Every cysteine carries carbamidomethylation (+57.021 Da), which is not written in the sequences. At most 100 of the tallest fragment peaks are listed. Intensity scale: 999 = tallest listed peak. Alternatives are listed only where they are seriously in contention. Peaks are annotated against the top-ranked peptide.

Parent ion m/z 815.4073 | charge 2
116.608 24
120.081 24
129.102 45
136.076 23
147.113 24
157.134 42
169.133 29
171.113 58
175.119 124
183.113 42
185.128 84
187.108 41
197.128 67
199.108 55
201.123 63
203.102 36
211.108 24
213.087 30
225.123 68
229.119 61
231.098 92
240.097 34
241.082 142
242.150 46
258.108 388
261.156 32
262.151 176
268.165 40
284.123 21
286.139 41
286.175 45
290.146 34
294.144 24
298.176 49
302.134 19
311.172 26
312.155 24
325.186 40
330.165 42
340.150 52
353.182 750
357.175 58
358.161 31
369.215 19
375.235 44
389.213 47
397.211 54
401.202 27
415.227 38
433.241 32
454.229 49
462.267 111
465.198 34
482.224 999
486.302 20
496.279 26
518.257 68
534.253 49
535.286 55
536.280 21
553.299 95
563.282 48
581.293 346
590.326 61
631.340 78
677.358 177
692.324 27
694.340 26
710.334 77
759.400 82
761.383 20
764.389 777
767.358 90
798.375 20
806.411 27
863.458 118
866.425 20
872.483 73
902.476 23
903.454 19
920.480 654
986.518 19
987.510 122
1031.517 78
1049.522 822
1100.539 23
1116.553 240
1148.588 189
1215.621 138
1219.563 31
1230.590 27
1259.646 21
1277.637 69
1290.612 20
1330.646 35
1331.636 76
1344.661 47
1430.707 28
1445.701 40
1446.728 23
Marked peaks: 175.119 -> y1, 262.151 -> y2, 375.235 -> y3, 462.267 -> y4, 590.326 -> y5, 677.358 -> y6, 764.389 -> y7, 863.458 -> y8, 920.480 -> y9, 1049.522 -> y10, 1148.588 -> y11, 1277.637 -> y12, 225.123 -> b2, 353.182 -> b3, 482.224 -> b4, 581.293 -> b5, 710.334 -> b6, 767.358 -> b7, 866.425 -> b8, 902.476 -> y9-H2O, 903.454 -> y9-NH3, 1031.517 -> y10-H2O, 694.340 -> y13-H2O++, 465.198 -> b4-NH3, 563.282 -> b5-H2O, 692.324 -> b6-H2O, 197.128 -> a2, 325.186 -> a3, 454.229 -> a4, 553.299 -> a5, 183.113 -> internal SI-H2O, 187.108 -> internal VS, 201.123 -> internal SI, 211.108 -> internal EV-H2O, 229.119 -> internal EV, 240.097 -> internal QE-H2O, 242.150 -> internal LQ, 258.108 -> internal QE, 286.139 -> internal VEG, 340.150 -> internal EVE-H2O, 357.175 -> internal QEV, 358.161 -> internal EVE
ID: [Gln->pyro-Glu]-QLQEVEGVSSQSISR (firm)
Modifications: cyclisation to pyroglutamate on the N-terminus
Calculated mass: 1628.8006 Da
Mass error: -0.3 ppm
Share of listed intensity explained: 72%
Bond coverage: 13 of 14
Protein match: Paramyosin (PSYICH_LOCUS13448, A0A9P0GES1)
Position in protein: 810-824
Organism: Psylliodes chrysocephalus
Order not shown by the fragments: Q1-L2
Further peaks fit a co-eluting peptide: LATEVEDLQLEVDR, 2+, precursor 815.42. Ions: 185.128 -> b2, 286.175 -> b3, 290.146 -> y2, 389.213 -> y3, 518.257 -> y4, 631.340 -> y5, 759.400 -> y6, 872.483 -> y7, 987.510 -> y8, 1116.553 -> y9, 1215.621 -> y10, 1344.661 -> y11

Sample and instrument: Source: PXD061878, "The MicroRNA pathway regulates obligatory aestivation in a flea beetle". The sample was sourced from Psylliodes chrysocephalus. Sample conditions: material: whole body, adult females (pool of 4). Digestion enzyme: trypsin. Instrument: Q Exactive; fragmentation: HCD.